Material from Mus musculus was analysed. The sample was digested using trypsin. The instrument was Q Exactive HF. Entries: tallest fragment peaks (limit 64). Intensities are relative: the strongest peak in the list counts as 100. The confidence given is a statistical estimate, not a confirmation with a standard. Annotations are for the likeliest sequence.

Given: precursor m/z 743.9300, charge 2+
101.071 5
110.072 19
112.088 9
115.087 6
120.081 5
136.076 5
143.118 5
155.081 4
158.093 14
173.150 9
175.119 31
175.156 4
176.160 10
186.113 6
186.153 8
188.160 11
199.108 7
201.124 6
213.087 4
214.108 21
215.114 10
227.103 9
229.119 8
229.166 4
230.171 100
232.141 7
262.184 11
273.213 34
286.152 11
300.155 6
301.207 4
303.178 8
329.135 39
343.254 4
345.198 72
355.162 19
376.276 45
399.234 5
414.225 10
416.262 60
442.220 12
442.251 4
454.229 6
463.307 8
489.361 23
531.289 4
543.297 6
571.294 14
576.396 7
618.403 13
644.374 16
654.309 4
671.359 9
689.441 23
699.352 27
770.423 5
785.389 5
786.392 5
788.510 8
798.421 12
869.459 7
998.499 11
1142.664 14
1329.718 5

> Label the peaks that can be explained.
y1+ (376.276) | y2+ (489.361) | y3+ (618.403) | y4+ (689.441) | y5+ (788.510) | y8+ (1142.664) | b1+ (345.198) | b2+ (442.251) | b3+ (571.294) | b4+ (699.352) | b5+ (798.421) | b6+ (869.459) | b7+ (998.499) | a3+ (543.297) | a4+ (671.359) | a5+ (770.423) | int(VAE) (300.155) | int(PEQ) (355.162) | int(PEQV) (454.229) | int(PEQVAE) (654.309) | imm. Q (101.071) | whole tag (230.171)

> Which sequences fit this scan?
{"[TMT6plex]-DPEQVAELK[TMT6plex]": 0.99}

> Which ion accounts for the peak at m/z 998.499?
At m/z 998.499: b7+, corresponding to the first 7 residues (DPEQVAE), charge 1+.

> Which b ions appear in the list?
b1, b2, b3, b4, b5, b6 and b7.

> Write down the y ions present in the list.
y1, y2, y3, y4, y5 and y8.

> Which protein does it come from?
General vesicular transport factor p115 (Uso1, Q9Z1Z0), residues 783 to 791.